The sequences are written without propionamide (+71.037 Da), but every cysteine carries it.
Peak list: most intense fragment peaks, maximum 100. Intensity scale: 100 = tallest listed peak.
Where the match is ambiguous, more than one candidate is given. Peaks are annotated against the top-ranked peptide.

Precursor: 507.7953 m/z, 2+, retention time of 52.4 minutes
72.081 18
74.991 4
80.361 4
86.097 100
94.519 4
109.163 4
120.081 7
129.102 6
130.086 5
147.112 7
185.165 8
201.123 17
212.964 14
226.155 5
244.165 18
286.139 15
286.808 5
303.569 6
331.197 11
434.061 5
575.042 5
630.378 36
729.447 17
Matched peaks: y1 +K = 147.112, y2 +P = 244.165, y3 +S = 331.197, y6 +SLV = 630.378, y7 +V = 729.447, b3 +GDI = 286.139, y1-H2O = 129.102, y1-NH3 = 130.086, y2-H2O = 226.155, int SL = 201.123, imm V = 72.081, imm L/I = 86.097
Peptide: GDIVSLVSPK
Estimated confidence: almost certain, 99%
Chemical formula: C45H79N11O15
Mass error: +0.3 ppm
Matched intensity: 79%
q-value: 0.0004
Source protein: Mitochondrial inner membrane protease subunit 2 (IMMP2L, Q2KI92)
Location: 74-83
Order not fixed by the main ion series: G1-I3, S5-V7

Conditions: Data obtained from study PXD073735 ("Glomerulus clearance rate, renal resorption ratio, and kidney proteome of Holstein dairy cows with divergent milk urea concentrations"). The sample was obtained from Bos taurus. The protein sample was treated with trypsin for digestion. Acquisition was done on Q Exactive HF.